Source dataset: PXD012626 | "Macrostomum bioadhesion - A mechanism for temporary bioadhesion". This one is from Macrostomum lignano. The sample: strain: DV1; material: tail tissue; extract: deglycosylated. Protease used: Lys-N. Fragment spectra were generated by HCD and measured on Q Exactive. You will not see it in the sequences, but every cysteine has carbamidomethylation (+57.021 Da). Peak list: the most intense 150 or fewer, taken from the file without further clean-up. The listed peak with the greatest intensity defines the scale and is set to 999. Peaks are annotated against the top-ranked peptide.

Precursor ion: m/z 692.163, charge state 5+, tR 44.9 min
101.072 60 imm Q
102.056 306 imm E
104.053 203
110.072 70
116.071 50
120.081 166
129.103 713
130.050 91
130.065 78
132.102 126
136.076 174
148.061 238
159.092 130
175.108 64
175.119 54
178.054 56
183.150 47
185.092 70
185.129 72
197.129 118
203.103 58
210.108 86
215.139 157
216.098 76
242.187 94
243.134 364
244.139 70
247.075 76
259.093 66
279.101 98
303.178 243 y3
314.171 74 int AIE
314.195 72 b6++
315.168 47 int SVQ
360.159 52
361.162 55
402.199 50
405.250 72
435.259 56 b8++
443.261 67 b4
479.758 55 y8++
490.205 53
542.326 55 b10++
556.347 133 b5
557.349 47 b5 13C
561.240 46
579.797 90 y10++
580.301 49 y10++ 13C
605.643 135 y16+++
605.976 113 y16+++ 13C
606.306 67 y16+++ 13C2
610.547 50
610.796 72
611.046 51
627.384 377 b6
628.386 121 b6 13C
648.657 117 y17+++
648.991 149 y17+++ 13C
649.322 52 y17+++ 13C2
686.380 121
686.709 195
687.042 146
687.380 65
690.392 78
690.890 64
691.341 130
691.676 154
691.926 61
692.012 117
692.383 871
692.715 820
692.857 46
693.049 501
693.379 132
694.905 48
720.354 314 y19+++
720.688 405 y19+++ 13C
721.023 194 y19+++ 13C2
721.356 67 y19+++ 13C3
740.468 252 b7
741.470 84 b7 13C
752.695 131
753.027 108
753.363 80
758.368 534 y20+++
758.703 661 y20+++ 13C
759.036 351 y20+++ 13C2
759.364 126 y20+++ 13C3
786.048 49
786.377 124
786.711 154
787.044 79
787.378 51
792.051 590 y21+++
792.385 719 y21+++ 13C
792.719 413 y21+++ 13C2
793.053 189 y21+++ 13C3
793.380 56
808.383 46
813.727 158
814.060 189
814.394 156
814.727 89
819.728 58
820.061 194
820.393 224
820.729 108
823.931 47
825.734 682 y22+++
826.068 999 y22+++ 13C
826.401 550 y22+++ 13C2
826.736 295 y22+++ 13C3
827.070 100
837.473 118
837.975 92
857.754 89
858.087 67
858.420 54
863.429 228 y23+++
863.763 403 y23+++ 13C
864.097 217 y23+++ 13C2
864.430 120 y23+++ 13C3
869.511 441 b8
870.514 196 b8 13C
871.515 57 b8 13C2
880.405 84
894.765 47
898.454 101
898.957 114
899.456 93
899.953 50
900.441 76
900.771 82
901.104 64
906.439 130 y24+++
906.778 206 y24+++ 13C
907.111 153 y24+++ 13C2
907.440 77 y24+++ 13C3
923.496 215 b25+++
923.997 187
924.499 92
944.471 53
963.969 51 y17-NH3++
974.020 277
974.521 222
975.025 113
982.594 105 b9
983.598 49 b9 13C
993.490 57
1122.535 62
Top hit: KSVQLAIEITTNSQEATARQEAERLEQEARG (very high, 99%)
Modified residues: none | Chemical formula: C142H242N46O54 | Calculated monoisotopic mass: 3455.7605 Da | Observed mass: 3455.779 Da